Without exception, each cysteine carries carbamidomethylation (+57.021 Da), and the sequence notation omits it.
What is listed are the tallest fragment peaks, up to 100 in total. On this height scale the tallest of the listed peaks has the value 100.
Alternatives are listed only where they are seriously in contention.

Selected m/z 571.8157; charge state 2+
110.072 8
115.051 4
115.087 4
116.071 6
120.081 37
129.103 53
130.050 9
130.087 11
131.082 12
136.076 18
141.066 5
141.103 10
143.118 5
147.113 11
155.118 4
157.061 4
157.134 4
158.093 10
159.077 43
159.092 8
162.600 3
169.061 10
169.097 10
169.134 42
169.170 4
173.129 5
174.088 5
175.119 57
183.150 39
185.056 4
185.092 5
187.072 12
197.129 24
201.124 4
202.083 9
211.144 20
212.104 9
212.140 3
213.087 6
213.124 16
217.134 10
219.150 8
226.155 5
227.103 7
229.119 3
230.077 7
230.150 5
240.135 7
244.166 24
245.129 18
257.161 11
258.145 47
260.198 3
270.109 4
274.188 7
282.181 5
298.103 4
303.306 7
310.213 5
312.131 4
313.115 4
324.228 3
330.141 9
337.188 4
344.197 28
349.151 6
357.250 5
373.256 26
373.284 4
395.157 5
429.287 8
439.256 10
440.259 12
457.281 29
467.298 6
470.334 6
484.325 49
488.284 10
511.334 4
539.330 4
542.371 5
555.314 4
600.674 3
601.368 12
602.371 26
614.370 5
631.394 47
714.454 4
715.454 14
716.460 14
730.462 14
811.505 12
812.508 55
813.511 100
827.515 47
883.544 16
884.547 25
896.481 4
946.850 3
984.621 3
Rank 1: EGEPVFPLVR
Confidence: secure, 99%
Calculated mass: 1141.6132 Da | Share of listed intensity explained: 31% | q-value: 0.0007 | Source protein: Oxygen-regulated protein 1 (Rp1, A0A140LHJ6) | Order taken from the database: E1-G2, P7-L8
Peak annotations: {"120.081": "imm F", "158.093": "y1-17", "159.077": "a2", "169.061": "b2-18", "175.119": "y1", "187.072": "b2", "257.161": "y2-17", "274.188": "y2", "298.103": "b3-18", "310.213": "PLV internal", "344.197": "PVF internal", "395.157": "b4-18", "457.281": "VFPL internal", "467.298": "y4-17", "484.325": "y4", "614.370": "y5-17", "631.394": "y5", "730.462": "y6", "827.515": "y7"}
Probable second peptide in the scan: TGVAPIIDVVR/2 at m/z 570.34, with b3 258.145, y3 373.256, y4 488.284, y5 601.368, y6 714.454, y7 811.505

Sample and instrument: Origin (species): Mus musculus. Sample conditions: strain: C57BL/6J; material: isolated lung alveolar type 2 cells; genotype: Sftpc I73T knock-in (I73T/CreERT). The digestion used trypsin. MS instrument: Q Exactive HF | fragmentation: HCD.